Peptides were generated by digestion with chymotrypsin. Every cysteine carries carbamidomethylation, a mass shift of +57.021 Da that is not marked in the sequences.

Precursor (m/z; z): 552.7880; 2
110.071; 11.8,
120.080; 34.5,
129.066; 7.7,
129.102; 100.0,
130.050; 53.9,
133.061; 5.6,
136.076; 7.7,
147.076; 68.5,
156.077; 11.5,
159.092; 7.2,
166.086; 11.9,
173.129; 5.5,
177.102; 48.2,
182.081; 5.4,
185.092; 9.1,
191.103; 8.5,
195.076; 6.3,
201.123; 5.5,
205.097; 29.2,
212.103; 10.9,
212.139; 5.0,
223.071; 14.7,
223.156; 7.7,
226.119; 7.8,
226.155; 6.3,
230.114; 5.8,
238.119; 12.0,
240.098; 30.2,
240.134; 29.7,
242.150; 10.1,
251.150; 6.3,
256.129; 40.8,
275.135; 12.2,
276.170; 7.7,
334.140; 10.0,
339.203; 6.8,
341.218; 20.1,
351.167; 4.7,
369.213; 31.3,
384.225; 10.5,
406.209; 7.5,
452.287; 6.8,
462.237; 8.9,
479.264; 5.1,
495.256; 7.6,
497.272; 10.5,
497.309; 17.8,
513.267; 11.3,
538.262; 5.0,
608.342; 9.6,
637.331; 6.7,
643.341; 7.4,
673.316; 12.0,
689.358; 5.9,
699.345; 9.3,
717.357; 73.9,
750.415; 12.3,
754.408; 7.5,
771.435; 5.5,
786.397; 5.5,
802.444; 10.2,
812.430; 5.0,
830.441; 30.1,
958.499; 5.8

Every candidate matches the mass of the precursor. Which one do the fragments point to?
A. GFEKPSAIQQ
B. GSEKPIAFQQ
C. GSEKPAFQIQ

(A)
A count of matched b and y ions gives 10 for A, 4 for B and 3 for C.

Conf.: 99%
Explained peaks: 147.076 y1 | 275.135 y2 | 643.341 y6 | 771.435 y7 | 205.097 b2 | 334.140 b3 | 462.237 b4 | 717.357 b7 | 830.441 b8 | 958.499 b9 | 129.066 y1-H2O | 130.050 y1-NH3 | 754.408 y7-NH3 | 699.345 b7-H2O | 812.430 b8-H2O | 177.102 a2 | 689.358 a7 | 802.444 a8 | 185.092 internal PS | 226.155 internal KP | 238.119 internal PSA-H2O | 242.150 internal IQ | 256.129 internal PSA | 369.213 internal PSAI | 384.225 internal KPSA | 497.272 internal PSAIQ | 120.080 Imm-F